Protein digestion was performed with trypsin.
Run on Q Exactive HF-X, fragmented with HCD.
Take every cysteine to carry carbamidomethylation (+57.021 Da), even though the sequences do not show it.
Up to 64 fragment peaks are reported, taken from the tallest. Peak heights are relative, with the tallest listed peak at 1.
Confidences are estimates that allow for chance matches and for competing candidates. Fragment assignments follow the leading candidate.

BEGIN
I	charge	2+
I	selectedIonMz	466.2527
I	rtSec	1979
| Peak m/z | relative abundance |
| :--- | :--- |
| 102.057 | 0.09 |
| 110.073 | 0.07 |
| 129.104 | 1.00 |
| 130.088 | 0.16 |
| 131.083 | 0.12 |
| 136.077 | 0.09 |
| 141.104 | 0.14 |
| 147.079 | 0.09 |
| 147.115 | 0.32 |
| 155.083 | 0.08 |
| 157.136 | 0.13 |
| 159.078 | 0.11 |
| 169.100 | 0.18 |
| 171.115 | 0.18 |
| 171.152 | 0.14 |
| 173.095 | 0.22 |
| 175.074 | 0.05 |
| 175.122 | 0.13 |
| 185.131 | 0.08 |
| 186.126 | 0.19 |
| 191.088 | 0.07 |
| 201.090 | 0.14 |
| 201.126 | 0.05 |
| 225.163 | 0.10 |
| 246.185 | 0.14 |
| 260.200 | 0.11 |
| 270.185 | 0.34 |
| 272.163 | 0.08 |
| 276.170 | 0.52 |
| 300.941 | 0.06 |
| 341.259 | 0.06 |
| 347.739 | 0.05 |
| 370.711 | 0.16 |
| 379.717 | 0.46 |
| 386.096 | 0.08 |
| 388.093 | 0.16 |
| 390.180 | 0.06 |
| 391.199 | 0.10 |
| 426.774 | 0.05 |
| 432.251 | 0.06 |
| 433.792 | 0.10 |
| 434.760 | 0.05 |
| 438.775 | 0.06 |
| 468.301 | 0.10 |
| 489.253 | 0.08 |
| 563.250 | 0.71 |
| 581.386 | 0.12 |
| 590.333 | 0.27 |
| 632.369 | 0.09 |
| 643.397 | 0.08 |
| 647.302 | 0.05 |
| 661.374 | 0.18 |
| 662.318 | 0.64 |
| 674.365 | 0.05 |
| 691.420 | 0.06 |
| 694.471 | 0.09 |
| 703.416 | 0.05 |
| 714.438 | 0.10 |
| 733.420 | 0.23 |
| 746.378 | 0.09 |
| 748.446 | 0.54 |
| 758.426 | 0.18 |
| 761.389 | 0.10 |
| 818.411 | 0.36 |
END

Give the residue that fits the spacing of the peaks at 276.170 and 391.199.
A residue mass of 115.027, that of aspartate (D), matches the observed gap of 115.029.

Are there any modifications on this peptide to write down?
Modifications to report: none.

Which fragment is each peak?
175.122 (y1); 276.170 (y2); 391.199 (y3); 563.250 (y5); 662.318 (y6); 761.389 (y7); 818.411 (y8); 171.115 (b2); 270.185 (b3)

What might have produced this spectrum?
LGVVGDDTR (confidence 0.99)

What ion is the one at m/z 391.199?
The signal at m/z 391.199 is annotated y3: the last 3 residues (DTR), charge 1+.

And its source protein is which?
Lipoprotein (RAK27_09635, A0AAW9JQH6, Carnobacterium maltaromaticum), residues 40 to 48.